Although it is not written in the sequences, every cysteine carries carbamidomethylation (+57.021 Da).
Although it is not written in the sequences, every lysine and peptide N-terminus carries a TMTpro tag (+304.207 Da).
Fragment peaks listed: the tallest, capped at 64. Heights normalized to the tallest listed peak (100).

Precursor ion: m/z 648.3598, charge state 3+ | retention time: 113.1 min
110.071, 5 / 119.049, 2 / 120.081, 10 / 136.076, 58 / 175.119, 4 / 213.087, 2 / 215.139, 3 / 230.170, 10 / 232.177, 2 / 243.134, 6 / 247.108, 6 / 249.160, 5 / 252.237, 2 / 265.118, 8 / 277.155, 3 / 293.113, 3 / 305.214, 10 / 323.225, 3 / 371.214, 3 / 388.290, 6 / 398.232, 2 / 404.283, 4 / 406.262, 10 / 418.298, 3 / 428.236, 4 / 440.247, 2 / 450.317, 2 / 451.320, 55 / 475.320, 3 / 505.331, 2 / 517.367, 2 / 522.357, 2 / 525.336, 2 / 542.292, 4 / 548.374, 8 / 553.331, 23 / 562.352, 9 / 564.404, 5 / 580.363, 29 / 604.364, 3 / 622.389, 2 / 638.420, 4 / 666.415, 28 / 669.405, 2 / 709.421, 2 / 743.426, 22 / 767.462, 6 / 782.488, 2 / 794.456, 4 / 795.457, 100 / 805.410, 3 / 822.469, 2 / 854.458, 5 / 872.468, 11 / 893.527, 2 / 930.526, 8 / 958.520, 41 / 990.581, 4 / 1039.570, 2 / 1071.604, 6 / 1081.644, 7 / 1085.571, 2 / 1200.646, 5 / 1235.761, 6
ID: TFLEYLEYEK, 0.99
Chemical formula: C80[13C]14H141N13[15N]4O26; Mass error: -0.5 ppm; Matched intensity: 78%; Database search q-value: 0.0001; Protein: Rab3 GTPase-activating protein non-catalytic subunit (Rab3gap2, Q8BMG7); Organism: Mus musculus; Measured neutral mass: 1942.058 Da; Residues the ladder does not order: none
Peak assignments: y1 at 451.320, y2 at 580.363, y3 at 743.426, y4 at 872.468, b1 at 406.262, b2 at 553.331, b3 at 666.415, b4 at 795.457, b5 at 958.520, b6 at 1071.604, b7 at 1200.646, y2-18 at 562.352, y4-18 at 854.458, a2 at 525.336, a3 at 638.420, a4 at 767.462, a5 at 930.526, internal LE-28 at 215.139, internal LE at 243.134, internal YL-28 at 249.160, internal EY-28 at 265.118, internal YL at 277.155, internal EY at 293.113, immonium F at 120.081, immonium Y at 136.076, whole tag at 305.214

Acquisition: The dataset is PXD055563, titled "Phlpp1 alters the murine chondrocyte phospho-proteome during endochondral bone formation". Derived from Mus musculus. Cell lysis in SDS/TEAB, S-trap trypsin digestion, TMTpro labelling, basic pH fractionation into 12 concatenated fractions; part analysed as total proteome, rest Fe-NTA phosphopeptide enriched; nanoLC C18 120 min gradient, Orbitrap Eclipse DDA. Sample details: material: chondrocytes; extract: total protein (unenriched); fraction: 08. The protease used was trypsin.